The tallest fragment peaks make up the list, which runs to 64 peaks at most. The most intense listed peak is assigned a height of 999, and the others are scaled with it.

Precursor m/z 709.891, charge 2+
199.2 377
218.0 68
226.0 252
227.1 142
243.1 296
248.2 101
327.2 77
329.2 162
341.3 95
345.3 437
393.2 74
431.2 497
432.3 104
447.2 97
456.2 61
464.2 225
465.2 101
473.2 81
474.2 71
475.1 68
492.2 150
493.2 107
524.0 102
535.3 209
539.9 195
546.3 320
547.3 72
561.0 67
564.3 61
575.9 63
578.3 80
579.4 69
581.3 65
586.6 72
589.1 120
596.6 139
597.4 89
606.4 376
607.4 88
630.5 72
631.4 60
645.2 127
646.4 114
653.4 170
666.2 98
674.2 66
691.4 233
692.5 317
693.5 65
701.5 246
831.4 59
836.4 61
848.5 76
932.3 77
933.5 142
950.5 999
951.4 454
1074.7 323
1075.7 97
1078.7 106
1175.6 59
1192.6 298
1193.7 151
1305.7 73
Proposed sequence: IINKPQNHEPTK - high, 99%
PTMs: none | Formula: C62H103N19O19 | Share of listed intensity explained: 42% | Bonds covered: 6 of 11 | Order not fixed by the main ion series: P5-E9, T11-K12
Labelled peaks: 248.2 is y2 +TK | 345.3 is y3 +P | 950.5 is y8 | 1078.7 is y9 +K | 539.9 is y9++ | 1192.6 is y10 +N | 1305.7 is y11 +I | 653.4 is y11++ | 341.3 is b3 +IIN | 1074.7 is b9 | 327.2 is y3-H2O | 456.2 is y4-H2O | 836.4 is y7-NH3 | 932.3 is y8-H2O | 933.5 is y8-NH3 | 1175.6 is y10-NH3 | 199.2 is a2 | 951.4 is y8 isotope | 1075.7 is b9 isotope | 1193.7 is y10 isotope

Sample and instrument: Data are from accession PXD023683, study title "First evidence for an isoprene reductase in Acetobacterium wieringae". The sample: organism: enrichment culture (Acetobacterium wieringae and Comamonas sp.); material: cells; medium: H2/bicarbonate minimal medium; treatment: isoprene; time: 10 days. Proteins were cut into peptides with trypsin. Run on Orbitrap Fusion Lumos, fragmented with HCD. Fragment tolerance: 0.5 m/z.